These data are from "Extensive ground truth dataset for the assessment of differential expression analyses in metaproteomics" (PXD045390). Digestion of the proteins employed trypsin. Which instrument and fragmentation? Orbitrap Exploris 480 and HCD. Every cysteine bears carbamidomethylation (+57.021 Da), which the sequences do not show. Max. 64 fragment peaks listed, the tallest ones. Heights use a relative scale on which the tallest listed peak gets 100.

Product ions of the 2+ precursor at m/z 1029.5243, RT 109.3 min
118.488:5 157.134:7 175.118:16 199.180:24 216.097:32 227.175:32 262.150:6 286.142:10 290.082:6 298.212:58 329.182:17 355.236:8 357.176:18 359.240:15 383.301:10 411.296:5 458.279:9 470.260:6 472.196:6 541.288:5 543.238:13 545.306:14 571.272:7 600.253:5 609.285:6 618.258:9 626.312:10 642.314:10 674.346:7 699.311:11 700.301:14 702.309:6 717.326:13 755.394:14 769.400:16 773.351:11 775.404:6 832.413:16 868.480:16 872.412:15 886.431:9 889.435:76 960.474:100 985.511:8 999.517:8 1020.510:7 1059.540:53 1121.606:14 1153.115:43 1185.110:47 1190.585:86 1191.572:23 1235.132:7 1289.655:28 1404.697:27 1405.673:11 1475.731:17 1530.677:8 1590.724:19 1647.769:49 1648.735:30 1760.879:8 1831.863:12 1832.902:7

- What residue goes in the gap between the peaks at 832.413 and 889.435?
  Observed difference: 57.022. Matching residue: glycine (G). Residue mass: 57.021.

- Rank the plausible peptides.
  - LIALGDADVMVAGGTESPVSR - 0.99

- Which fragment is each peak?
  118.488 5 unknown
157.134 7 unknown
175.118 16 y1
199.180 24 a2
216.097 32 int(GGT)
227.175 32 b2
262.150 6 y2
286.142 10 int(LGD)
290.082 6 unknown
298.212 58 b3
329.182 17 unknown
355.236 8 int(IALG)
357.176 18 int(ALGD)
359.240 15 unknown
383.301 10 a4
411.296 5 b4
458.279 9 y4
470.260 6 unknown
472.196 6 unknown
541.288 5 unknown
543.238 13 unknown
545.306 14 y5
571.272 7 unknown
600.253 5 unknown
609.285 6 unknown
618.258 9 unknown
626.312 10 unknown
642.314 10 unknown
674.346 7 y6
699.311 11 unknown
700.301 14 unknown
702.309 6 unknown
717.326 13 unknown
755.394 14 unknown
769.400 16 b8
773.351 11 unknown
775.404 6 y7
832.413 16 y8
868.480 16 b9
872.412 15 y9-NH3
886.431 9 unknown
889.435 76 y9
960.474 100 y10
985.511 8 unknown
999.517 8 b10
1020.510 7 precursor-H2O++
1059.540 53 y11
1121.606 14 unknown
1153.115 43 unknown
1185.110 47 unknown
1190.585 86 y12
1191.572 23 unknown
1235.132 7 unknown
1289.655 28 y13
1404.697 27 y14
1405.673 11 unknown
1475.731 17 y15
1530.677 8 unknown
1590.724 19 y16
1647.769 49 y17
1648.735 30 unknown
1760.879 8 y18
1831.863 12 y19
1832.902 7 unknown

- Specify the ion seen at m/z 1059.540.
  m/z 1059.540 = y11; the last 11 residues (VAGGTESPVSR), charge 1+.

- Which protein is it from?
  3-oxoacyl-[acyl-carrier-protein] synthase 2 (A4U53_09985, A0A179B7Z7, Rhizobium leguminosarum), residues 183 to 203 (other genes whose proteins hold it: 7).